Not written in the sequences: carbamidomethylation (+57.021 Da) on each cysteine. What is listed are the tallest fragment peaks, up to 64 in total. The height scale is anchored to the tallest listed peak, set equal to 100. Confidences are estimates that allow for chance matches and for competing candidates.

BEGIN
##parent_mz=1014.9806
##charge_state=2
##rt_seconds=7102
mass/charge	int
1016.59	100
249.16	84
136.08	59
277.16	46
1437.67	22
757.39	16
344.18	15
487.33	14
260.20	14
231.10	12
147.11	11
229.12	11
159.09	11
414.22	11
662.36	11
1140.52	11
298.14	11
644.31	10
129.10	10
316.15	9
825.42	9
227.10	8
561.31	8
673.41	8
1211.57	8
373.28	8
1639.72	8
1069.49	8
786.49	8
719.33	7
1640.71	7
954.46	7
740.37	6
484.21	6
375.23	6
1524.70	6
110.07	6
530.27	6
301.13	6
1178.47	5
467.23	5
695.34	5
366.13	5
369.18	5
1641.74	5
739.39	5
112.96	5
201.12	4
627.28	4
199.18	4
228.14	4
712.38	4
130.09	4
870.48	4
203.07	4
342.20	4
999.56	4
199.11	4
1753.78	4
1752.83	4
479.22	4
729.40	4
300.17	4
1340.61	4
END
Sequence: YIIDSPEAADEYTWDLK [99%]
Elemental formula: C93H133N19O32
Calculated monoisotopic mass: 2027.9364 Da
Mass error: +5.0 ppm
Source protein: Protein phosphatase (PTC7, A0A1D8PL06)
Location: 248-264
Observed mass: 2027.947 Da
Residues the ladder does not order: Y1-I2
Fragment matches: y(1)-H2O at 129.10, y(1)-NH3 at 130.09, immonium Y at 136.08, y(1) at 147.11, immonium W at 159.09, internal-PE-CO at 199.11, internal-ID-CO at 201.12, internal-DS at 203.07, internal-PE at 227.10, internal-ID at 229.12, a(2) at 249.16, y(2) at 260.20, b(2) at 277.16, internal-PEA at 298.14, internal-IDS at 316.15, internal-IID at 342.20, internal-PEAA at 369.18, y(3) at 375.23, internal-PEAAD at 484.21, y(4) at 561.31, y(5) at 662.36, y(12)++ at 719.33, y(6) at 825.42, y(7) at 954.46, y(8) at 1069.49, y(9) at 1140.52, y(10) at 1211.57, y(11) at 1340.61, y(12) at 1437.67, y(13) at 1524.70, y(14) at 1639.72

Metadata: The sample was taken from Candida albicans. Experimental condition: material: isolated mitochondria; extract: FASP trypsin digest. Cleavage enzyme: trypsin. Which instrument and fragmentation? LTQ Orbitrap Elite and HCD.